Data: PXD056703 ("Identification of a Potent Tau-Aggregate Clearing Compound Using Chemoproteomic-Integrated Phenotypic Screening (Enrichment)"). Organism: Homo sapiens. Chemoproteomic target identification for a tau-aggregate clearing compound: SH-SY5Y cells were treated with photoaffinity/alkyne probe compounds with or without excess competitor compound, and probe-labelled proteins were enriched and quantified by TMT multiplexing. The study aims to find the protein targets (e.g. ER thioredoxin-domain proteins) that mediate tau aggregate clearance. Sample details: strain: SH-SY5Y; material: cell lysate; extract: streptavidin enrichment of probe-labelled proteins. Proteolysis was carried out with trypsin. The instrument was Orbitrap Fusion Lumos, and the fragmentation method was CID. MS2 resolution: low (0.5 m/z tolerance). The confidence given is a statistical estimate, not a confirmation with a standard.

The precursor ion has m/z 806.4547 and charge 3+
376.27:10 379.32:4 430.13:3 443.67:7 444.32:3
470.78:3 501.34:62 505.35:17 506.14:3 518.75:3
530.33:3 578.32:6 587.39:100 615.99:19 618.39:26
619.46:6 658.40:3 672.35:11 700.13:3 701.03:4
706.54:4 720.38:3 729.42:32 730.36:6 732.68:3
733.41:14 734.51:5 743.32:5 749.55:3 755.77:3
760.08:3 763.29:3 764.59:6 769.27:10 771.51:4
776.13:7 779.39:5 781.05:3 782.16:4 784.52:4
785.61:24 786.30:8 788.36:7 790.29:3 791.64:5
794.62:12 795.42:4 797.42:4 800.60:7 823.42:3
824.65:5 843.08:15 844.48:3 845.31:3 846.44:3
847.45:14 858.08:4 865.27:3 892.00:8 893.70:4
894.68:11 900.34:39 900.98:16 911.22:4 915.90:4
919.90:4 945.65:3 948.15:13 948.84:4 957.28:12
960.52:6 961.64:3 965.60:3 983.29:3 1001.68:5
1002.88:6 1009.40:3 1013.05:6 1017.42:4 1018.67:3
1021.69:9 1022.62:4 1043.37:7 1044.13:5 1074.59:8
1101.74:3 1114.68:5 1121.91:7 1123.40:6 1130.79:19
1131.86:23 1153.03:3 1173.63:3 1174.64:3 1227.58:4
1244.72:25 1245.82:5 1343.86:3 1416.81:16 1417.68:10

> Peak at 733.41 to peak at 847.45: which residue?
It works out to 114.04, which fits asparagine (N) (residue mass 114.04).

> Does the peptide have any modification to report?
Yes. The peptide carries the following: a TMT 6/10/11-plex tag on the N-terminus, a TMT 6/10/11-plex tag on K2 and a TMT 6/10/11-plex tag on K16.

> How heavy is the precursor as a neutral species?
Applying (m/z − 1.00728) × 3 yields 2416.342 Da.

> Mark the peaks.
y1 376.27 | b5++ 501.34 | y2 505.35 | b7++ 587.39 | b8++ 615.99 | y3 618.39 | y3 M+1 619.46 | b9++ 672.35 | b10++ 729.42 | y4 733.41 | y4 M+1 734.51 | b11++ 786.30 | b12++ 843.08 | y5 847.45 | b13++ 900.34 | b14-H2O++ 948.15 | b14++ 957.28 | y6 960.52 | y6 M+1 961.64 | b5 1001.68 | b15++ 1021.69 | y7 1074.59 | b7 1173.63 | b7 M+1 1174.64 | y9 1244.72 | y9 M+1 1245.82 | b9 1343.86 | y11 1416.81 | y11 M+1 1417.68

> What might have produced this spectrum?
{"(tmt)-GK(tmt)LEDGDGINLNDIEK(tmt)": "secure, 99%"}